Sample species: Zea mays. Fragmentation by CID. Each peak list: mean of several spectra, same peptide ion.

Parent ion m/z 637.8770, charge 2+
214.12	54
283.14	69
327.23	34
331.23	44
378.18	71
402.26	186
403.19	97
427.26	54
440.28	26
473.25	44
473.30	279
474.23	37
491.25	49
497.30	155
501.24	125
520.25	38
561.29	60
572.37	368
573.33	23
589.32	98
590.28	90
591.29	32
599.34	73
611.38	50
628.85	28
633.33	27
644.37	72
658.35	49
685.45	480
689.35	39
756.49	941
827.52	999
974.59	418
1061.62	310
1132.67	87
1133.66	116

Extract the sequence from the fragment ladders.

With a charge of 2+, the precursor at m/z 637.8770 amounts to 1273.739 Da as a neutral molecule.

We read the y series from the C-terminus, starting from water plus a proton (19.018):
y ion 331.23: +312.21 = a gap consistent with R + R
y ion 402.26: +71.03 = A
y ion 473.30: +71.04 = A
y ion 572.37: +99.07 = V
y ion 685.45: +113.08 = L/I
y ion 756.49: +71.04 = A
y ion 827.52: +71.03 = A
y ion 974.59: +147.07 = F
y ion 1061.62: +87.03 = S
y ion 1132.67: +71.05 = A
MH+ - last y ion: 142.08 = a gap consistent with A + A

Start at 1.007 (a proton) and follow the b series from the N-terminus:
b ion 214.12: +213.11 = a gap that fits G + R, or N + V (order open)
b ion 590.28: +376.16 = a stretch that the mass alone does not identify

Partial sequence: [gap 142.08]ASFAALVAA[gap 312.21]. L = Leu or Ile.

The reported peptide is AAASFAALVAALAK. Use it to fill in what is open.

- AA: calculated 142.074, observed 142.08
- LAK: calculated 312.216, observed 312.21
Total: 1273.739 Da calculated, 1273.739 Da from the precursor.

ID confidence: secure
Peak assignments:
b3+ 214.12
b4-H2O+ 283.14
y3+ 331.23
y4+ 402.26
y5+ 473.30
b6-H2O+ 501.24
y6+ 572.37
b7+ 590.28
b7+ isotope 591.29
precursor-H2O++ 628.85
y7+ 685.45
y8+ 756.49
y9+ 827.52
y10+ 974.59
y11+ 1061.62
y12+ 1132.67
y12+ isotope 1133.66